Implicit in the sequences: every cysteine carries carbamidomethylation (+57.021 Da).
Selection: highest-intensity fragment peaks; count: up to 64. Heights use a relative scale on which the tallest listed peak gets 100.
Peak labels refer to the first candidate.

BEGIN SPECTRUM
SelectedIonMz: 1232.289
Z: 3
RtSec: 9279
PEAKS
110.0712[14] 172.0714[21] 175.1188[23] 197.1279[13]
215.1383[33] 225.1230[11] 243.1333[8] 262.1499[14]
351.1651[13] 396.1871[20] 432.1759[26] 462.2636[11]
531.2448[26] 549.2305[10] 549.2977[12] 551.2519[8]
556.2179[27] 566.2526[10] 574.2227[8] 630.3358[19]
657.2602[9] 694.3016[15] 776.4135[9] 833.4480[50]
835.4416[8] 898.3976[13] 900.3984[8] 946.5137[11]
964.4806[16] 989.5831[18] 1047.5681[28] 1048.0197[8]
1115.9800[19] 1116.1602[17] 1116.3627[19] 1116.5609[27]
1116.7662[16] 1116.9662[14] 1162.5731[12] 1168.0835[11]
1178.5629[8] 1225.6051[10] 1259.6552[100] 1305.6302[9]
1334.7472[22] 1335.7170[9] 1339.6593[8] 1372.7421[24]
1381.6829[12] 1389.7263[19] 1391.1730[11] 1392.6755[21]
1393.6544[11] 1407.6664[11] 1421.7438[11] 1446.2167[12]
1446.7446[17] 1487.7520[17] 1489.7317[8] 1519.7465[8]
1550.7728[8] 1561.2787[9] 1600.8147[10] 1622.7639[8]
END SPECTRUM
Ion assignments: y12 (1259.6552), y8 (833.4480), a2 (215.1383), y10 (1047.5681), b5-H2O (556.2179), y13 (1372.7421), y1 (175.1188), int(GN) (172.0714), b4-H2O (396.1871), y25^2+ (1389.7263), y12^2+ (630.3358), y14 (1487.7520), imm. H (110.0712), y2 (262.1499), b8-H2O (898.3976), y5 (549.2977), y9 (946.5137), b2-H2O (225.1230), y4 (462.2636), y7 (776.4135), b6-H2O (657.2602), b2 (243.1333), b5 (574.2227)
Ranked matches:
* EIGNCTQITNLDLQHNELLDLPDTIGNLSSLSR selected as M+1 [35%]
* EIGNCTQITNLDLQHN[+0.9840]ELLDLPDTIGNLSSLSR [35%]
* EIGNCTQITN[+0.9840]LDLQHNELLDLPDTIGNLSSLSR [10%]
From protein: Leucine-rich repeat protein SHOC-2 (SHOC2, Q9UQ13); Protein positions: 256-288; Taxon: Homo sapiens; Measured neutral mass: 3693.845 Da (M+1 peak)

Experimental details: The biological source of the sample is Homo sapiens. The sample: strain: primary erythroid progenitor (CFU-E) cells; material: whole cell lysate; clinical group: healthy donor; treatment: unstimulated, growth factor deprived; method: label-free LC-MS/MS, Q Exactive. Protein digestion was performed with trypsin. Ions fragmented via HCD.